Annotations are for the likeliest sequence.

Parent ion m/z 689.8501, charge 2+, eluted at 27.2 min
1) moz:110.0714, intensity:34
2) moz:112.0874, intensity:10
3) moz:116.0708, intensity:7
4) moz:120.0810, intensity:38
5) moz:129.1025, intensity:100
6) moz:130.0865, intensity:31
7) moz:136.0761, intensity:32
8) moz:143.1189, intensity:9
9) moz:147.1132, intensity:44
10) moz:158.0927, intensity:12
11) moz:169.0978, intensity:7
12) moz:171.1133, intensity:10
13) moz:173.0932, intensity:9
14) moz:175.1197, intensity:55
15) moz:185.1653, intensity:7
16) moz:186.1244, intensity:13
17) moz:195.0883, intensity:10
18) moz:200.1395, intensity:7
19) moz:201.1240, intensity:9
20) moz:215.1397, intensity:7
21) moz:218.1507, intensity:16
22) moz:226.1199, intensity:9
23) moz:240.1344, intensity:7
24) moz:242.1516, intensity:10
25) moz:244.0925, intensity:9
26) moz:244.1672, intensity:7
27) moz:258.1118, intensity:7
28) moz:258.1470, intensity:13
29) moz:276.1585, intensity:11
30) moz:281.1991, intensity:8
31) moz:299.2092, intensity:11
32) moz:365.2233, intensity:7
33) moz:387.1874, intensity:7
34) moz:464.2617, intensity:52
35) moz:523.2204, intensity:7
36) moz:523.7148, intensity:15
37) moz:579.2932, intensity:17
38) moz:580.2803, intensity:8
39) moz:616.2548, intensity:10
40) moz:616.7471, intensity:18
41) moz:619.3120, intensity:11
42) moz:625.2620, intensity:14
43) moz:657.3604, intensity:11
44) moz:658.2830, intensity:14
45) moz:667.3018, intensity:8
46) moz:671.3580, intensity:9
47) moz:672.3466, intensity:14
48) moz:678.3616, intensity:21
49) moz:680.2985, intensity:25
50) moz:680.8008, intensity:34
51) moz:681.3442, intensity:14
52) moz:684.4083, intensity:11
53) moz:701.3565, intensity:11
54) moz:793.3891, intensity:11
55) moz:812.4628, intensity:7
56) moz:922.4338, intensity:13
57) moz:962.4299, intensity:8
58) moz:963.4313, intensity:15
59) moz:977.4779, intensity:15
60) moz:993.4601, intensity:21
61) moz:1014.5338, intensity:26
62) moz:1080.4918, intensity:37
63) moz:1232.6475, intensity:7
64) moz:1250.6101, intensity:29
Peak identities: 175.12 y1; 464.26 y4; 579.29 y5; 678.36 y6; 793.39 y7; 922.43 y8; 993.46 y9; 1080.49 y10; 1250.61 y12; 186.12 b2; 299.21 b3; 701.36 b7; 158.09 y1-17; 169.10 b2-17; 281.20 b3-18; 681.34 p-17^2; 240.13 int GIS-18; 258.11 int N(deam)AA; 258.15 int GIS; 112.09 Imm-R-17; 120.08 Imm-F
First choice: KGISAEDVN(deam)AAFR
Reliability: weak, 50%
Alternatives: KGLSAEDVN(deam)AAFR (weak, 50%)
The I/L forms fit the peaks equally well.
Measured neutral mass: 1377.686 Da

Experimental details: Protein cleavage by trypsin. The fragmentation method was HCD.